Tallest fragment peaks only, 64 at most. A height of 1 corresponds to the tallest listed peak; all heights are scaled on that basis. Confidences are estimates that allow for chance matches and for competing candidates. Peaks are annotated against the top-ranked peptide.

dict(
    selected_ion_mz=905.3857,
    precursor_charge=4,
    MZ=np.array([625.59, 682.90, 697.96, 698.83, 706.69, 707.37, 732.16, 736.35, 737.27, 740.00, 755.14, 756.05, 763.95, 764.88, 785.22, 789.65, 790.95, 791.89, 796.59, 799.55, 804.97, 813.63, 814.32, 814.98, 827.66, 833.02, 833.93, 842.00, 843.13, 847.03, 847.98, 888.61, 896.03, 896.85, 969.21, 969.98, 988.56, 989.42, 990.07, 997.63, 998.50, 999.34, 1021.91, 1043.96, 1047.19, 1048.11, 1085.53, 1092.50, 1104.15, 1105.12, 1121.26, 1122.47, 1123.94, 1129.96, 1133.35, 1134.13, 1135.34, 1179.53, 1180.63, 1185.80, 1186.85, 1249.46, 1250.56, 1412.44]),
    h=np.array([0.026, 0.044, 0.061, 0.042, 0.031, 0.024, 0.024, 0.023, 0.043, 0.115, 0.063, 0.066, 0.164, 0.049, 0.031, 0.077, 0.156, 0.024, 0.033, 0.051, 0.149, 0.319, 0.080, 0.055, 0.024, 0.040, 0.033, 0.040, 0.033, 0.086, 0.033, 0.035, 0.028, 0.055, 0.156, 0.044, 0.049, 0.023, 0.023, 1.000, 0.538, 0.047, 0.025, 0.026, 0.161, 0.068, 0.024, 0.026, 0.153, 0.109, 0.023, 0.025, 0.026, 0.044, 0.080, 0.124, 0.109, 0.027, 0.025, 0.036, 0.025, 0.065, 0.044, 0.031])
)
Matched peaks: 737.27 (y6), 740.00 (y13++), 763.95 (b13++), 790.95 (y21+++), 813.63 (b14++), 847.03 (y15++), 969.21 (y17++), 997.63 (y18++), 1047.19 (y19++), 1092.50 (y9), 1104.15 (y20++), 1179.53 (y10), 1180.63 (y10 M+1), 1249.46 (b11), 1412.44 (b12)
Candidate peptides: {"SEGDFDHWFGAYNVGEDDVNNASPEEAEAYRK": 0.99}
Elemental formula: C157H216N42O58 | Theoretical neutral mass: 3617.5244 Da | Error: -2.9 ppm | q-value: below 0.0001 | Neutral mass: 3617.514 Da

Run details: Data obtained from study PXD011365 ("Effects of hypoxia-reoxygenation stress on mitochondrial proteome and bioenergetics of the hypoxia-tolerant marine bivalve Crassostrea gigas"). Organism(s): Magallana gigas. Recorded for this sample: material: gill mitochondria; extract: phosphoprotein-enriched mitochondrial proteins. enzyme=trypsin. Fragment m/z values are accurate only to about 0.5.